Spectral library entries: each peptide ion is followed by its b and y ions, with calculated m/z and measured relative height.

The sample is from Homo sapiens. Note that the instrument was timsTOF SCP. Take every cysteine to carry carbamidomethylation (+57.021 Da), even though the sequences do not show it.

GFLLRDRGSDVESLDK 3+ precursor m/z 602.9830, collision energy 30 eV
m=949.447 h=0.258 = y9, m=830.918 h=0.750 = b15^2, m=805.394 h=0.092 = y7
m=773.405 h=0.667 = b14^2, m=716.863 h=0.175 = b13^2, m=702.393 h=0.750 = b6
m=690.367 h=0.525 = y6, m=673.347 h=0.325 = b12^2, m=608.825 h=0.475 = b11^2
m=591.298 h=1.000 = y5, m=559.291 h=0.542 = b10^2, m=462.256 h=0.942 = y4
m=375.224 h=0.675 = y3, m=318.181 h=0.783 = b3, m=262.140 h=0.400 = y2

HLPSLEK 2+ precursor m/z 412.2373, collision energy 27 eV
m=686.408 h=0.287 = y6, m=677.362 h=0.944 = b6, m=573.324 h=1.000 = y5
m=548.319 h=0.657 = b5, m=476.271 h=0.694 = y4, m=435.235 h=0.750 = b4
m=276.155 h=0.759 = y2, m=251.150 h=0.879 = b2

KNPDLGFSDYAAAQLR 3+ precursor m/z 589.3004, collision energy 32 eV
m=974.458 h=0.069 = b9, m=907.463 h=0.453 = y8, m=859.431 h=0.352 = b8
m=792.436 h=0.403 = y7, m=629.373 h=0.755 = y6, m=625.330 h=0.327 = b6
m=568.309 h=0.598 = b5, m=558.336 h=0.887 = y5, m=487.299 h=0.447 = y4
m=455.225 h=1.000 = b4, m=416.262 h=0.358 = y3, m=313.169 h=0.057 = b6^2

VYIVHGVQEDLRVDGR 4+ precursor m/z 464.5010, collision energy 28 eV
m=878.460 h=0.484 = y15^2, m=740.387 h=0.423 = y13^2, m=715.421 h=0.329 = y6
m=690.853 h=0.451 = y12^2, m=669.372 h=0.249 = b6, m=622.323 h=0.634 = y11^2
m=593.812 h=0.446 = y10^2, m=544.278 h=0.629 = y9^2, m=446.236 h=0.498 = y4
m=415.728 h=0.484 = y7^2, m=358.214 h=1.000 = y6^2, m=232.140 h=0.488 = y2

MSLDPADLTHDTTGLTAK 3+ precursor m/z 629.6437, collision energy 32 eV
m=1157.616 h=0.481 = y11, m=1044.532 h=0.131 = y10, m=943.484 h=0.056 = y9
m=878.442 h=0.344 = y17^2, m=834.926 h=0.381 = y16^2, m=806.425 h=0.488 = y8
m=778.384 h=0.856 = y15^2, m=720.870 h=1.000 = y14^2, m=691.398 h=0.281 = y7
m=672.344 h=0.806 = y13^2, m=636.825 h=0.625 = y12^2, m=579.312 h=0.494 = y11^2
m=544.244 h=0.856 = b5, m=522.770 h=0.688 = y10^2, m=489.303 h=0.575 = y5
m=472.246 h=0.519 = y9^2, m=447.191 h=0.981 = b4, m=319.198 h=0.438 = y3
m=218.150 h=0.531 = y2

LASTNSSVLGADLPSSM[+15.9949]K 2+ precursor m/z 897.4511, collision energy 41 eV
m=1229.637 h=0.185 = b13, m=1133.587 h=0.281 = y11, m=1116.553 h=0.261 = b12
m=1034.519 h=0.254 = y10, m=1001.526 h=0.185 = b11, m=930.489 h=0.291 = b10
m=921.435 h=0.399 = y9, m=873.468 h=0.224 = b9, m=864.413 h=0.036 = y8
m=793.376 h=0.333 = y7, m=760.384 h=0.214 = b8, m=678.349 h=0.122 = y6
m=661.315 h=0.241 = b7, m=574.283 h=0.422 = b6, m=565.265 h=1.000 = y5
m=487.251 h=0.076 = b5, m=468.212 h=0.267 = y4, m=381.180 h=0.360 = y3
m=373.208 h=0.221 = b4, m=294.148 h=0.782 = y2